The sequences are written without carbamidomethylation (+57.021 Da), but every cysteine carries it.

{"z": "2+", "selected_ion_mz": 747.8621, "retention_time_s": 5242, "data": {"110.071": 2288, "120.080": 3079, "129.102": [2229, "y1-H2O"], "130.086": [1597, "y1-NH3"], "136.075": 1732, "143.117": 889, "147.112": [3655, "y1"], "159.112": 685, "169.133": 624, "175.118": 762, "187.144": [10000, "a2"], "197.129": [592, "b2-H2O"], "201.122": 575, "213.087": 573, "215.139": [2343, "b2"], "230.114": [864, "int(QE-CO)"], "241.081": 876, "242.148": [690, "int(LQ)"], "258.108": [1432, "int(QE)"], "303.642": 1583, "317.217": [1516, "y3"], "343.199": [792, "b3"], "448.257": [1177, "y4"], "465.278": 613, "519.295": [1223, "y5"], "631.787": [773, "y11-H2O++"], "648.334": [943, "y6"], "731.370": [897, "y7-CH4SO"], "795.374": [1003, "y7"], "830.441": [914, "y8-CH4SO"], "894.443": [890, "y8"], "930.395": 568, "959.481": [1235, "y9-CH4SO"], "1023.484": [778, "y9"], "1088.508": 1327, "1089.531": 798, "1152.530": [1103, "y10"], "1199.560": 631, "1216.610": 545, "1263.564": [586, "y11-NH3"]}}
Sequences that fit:
1. TLQEEVM(+15.99)EAMGIK (99%)
Modified residues: oxidation on M7 | Chemical formula: C62H107N15O23S2 | Monoisotopic mass: 1493.7106 Da | Share of listed intensity explained: 67% | Bonds covered: 10 of 12 | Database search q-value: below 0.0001 | Source protein: Large ribosomal subunit protein uL24m (MRPL24, Q96A35) | Position in protein: 193-205 | Protein's organism: Homo sapiens | Precursor neutral mass: 1493.710 Da | Residues the ladder does not order: T1-L2, G11-I12

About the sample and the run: The study's record names Caenorhabditis elegans and Homo sapiens. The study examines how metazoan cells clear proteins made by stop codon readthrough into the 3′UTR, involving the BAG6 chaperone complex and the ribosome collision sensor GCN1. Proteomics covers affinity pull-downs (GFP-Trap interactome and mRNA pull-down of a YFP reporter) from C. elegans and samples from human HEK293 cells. Protease for the digest: trypsin. Recorded with HCD fragmentation (instrument: Q Exactive HF).